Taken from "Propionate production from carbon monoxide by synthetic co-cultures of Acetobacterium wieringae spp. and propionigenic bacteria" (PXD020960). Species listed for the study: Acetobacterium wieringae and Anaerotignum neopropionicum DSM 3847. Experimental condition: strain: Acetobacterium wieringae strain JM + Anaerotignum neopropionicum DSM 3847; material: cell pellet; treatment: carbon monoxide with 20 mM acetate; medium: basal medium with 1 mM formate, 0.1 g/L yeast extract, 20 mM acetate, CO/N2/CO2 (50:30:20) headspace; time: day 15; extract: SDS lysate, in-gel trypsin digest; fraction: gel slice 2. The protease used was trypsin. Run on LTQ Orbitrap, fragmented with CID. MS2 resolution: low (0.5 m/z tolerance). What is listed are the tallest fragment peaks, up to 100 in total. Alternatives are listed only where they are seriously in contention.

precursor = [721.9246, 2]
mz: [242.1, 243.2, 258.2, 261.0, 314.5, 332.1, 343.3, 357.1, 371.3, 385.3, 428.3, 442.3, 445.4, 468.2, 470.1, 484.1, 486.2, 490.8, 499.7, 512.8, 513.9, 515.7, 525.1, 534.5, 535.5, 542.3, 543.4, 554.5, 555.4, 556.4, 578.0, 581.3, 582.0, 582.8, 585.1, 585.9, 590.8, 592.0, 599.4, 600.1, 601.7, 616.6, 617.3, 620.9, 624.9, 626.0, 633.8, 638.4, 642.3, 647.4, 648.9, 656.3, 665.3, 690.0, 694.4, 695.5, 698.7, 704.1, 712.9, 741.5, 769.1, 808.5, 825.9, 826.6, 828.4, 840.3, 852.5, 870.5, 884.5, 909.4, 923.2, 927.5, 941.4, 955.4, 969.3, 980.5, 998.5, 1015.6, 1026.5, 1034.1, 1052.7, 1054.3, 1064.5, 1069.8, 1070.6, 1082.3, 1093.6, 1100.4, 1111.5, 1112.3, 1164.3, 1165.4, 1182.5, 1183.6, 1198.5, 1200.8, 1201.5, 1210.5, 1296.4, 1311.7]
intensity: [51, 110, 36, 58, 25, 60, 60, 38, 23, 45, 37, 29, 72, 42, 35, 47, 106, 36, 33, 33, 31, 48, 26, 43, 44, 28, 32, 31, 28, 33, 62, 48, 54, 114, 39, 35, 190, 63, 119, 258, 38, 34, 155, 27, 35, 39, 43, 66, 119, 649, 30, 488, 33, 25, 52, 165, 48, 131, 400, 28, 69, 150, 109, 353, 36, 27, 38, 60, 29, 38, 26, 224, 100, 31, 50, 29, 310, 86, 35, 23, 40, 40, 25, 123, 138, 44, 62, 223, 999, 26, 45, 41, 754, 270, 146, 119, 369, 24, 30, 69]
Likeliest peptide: IKTPC(+57.02)LLTAIAEL
Reliability: highly likely, 90%
Next best: none
Modified residues: carbamidomethylation on C5; Precursor mass error: +9.1 ppm; Explained intensity: 51%; Cleavages seen: 8 of 12; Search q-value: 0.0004; Organism: Anaerotignum neopropionicum; Specificity: one end was not made by the enzyme; Stretches of unproven order: I1-K2, P4-C5, E12-L13
Matched peaks:
  261.0 y2
  332.1 y3
  617.3 y6
  1100.4 y10
  1201.5 y11
  242.1 b2
  600.1 b5
  826.6 b7
  927.5 b8
  998.5 b9
  1111.5 b10
  1182.5 b11
  808.5 b7-H2O
  909.4 b8-H2O
  980.5 b9-H2O
  1093.6 b10-H2O
  656.3 b12(2+) or y12-H2O(2+)
  712.9 precursor-H2O(2+)
  1112.3 b10 isotope
  1183.6 b11 isotope